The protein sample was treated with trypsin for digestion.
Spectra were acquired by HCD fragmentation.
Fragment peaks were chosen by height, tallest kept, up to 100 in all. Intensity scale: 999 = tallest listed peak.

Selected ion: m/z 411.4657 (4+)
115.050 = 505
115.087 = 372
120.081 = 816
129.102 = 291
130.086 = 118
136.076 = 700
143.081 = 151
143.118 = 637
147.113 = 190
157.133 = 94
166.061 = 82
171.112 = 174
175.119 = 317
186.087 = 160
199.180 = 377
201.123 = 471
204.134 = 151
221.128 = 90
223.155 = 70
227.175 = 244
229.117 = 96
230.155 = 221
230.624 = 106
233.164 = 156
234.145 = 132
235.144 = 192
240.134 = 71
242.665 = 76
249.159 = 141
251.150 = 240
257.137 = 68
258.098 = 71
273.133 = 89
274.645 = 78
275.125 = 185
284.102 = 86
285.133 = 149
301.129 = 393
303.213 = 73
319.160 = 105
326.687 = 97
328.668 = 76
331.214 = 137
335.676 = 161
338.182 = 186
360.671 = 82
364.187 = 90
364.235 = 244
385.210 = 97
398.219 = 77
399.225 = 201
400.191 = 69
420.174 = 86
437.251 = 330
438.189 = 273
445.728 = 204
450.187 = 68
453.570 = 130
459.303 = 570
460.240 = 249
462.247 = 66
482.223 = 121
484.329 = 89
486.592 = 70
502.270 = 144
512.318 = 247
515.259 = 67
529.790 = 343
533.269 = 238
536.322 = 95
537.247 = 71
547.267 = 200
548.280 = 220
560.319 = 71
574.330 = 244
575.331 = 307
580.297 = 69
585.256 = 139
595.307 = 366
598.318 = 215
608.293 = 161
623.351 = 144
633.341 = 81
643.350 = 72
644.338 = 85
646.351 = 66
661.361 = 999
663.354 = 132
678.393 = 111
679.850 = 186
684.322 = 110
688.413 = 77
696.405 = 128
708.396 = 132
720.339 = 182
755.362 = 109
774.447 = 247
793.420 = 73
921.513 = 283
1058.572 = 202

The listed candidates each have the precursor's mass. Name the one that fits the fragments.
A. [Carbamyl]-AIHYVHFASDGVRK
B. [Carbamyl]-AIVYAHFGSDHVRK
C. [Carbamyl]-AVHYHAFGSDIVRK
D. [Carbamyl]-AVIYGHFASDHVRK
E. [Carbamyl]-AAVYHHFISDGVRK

(E)
Matched b and y ions stand at 8 for A, 3 for B, 5 for C, 3 for D and 17 for E.

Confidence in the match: 0.99
Peak assignments:
mz,ion
661.361,y6
120.081,F immonium
136.076,Y immonium
459.303,y4
115.050,b1
529.790,y9 2+
129.102,y1-H2O
921.513,y8
438.189,internal-YHH
774.447,y7
574.330,y5
230.155,y4 2+
598.318,y10 2+
1058.572,y9
147.113,y1
679.850,y11 2+
186.087,b2
585.256,internal-YHHF
453.570,y11 3+
130.086,y1-NH3
221.128,y6 3+
644.338,y6-NH3
398.219,internal-HFI
303.213,y2
643.350,y6-H2O
486.592,y12 3+